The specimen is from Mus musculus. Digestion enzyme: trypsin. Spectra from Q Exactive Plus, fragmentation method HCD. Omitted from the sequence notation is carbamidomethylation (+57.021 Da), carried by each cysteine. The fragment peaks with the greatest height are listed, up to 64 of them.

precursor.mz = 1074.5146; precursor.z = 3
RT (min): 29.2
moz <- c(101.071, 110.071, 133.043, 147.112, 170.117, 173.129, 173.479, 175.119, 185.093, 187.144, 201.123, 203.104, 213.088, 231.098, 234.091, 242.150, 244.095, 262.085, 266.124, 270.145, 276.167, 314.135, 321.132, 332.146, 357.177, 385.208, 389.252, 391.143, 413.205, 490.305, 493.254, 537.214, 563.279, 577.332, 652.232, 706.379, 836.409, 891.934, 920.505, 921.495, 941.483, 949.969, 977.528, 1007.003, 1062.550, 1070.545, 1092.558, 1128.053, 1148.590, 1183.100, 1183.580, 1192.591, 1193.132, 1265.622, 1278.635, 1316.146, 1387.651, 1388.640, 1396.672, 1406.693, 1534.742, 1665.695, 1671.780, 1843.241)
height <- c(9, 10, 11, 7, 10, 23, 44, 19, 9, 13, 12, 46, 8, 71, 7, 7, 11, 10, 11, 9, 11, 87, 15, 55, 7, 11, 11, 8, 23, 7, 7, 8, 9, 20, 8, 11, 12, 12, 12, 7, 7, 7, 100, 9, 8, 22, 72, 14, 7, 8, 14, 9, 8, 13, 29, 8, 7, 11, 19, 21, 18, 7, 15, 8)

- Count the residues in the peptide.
  Length: 27 residues.

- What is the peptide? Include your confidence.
  TETVCTFQDGALVQHQQWDGK(+86.04)ESTITR 90%

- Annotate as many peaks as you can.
  175.12 -> y1; 276.17 -> y2; 389.25 -> y3; 577.33 -> y5; 706.38 -> y6; 920.51 -> y7; 977.53 -> y8; 1092.56 -> y9; 1278.64 -> y10; 1406.69 -> y11; 1534.74 -> y12; 836.41 -> y13^2; 949.97 -> y15^2; 1070.55 -> y18^2; 1128.05 -> y19^2; 1265.62 -> y21^2; 1316.15 -> y22^2; 231.10 -> b2; 332.15 -> b3; 1183.58 -> y20-NH3^2; 1387.65 -> y23-NH3^2; 213.09 -> b2-H2O; 314.14 -> b3-H2O; 413.21 -> b4-H2O; 203.10 -> a2; 173.13 -> int TV-CO; 201.12 -> int TV; 234.09 -> int CT-CO; 242.15 -> int GAL; 244.10 -> int QD; 262.09 -> int CT; 266.12 -> int QH; 357.18 -> int DGAL; 493.25 -> int VQHQ; 537.21 -> int CTFQ; 101.07 -> imm Q; 110.07 -> imm H; 133.04 -> imm C(cam)

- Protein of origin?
  Fatty acid-binding protein 5 (Fabp5, Q05816), residues 83 to 109.

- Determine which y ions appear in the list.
  y1, y2, y3, y5, y6, y7, y8, y9, y10, y11, y12, y13, y15, y18, y19, y21 and y22.

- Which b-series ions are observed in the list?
  b2 and b3.

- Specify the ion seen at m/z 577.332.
  At m/z 577.332: y5, corresponding to the last 5 residues (STITR), charge 1+.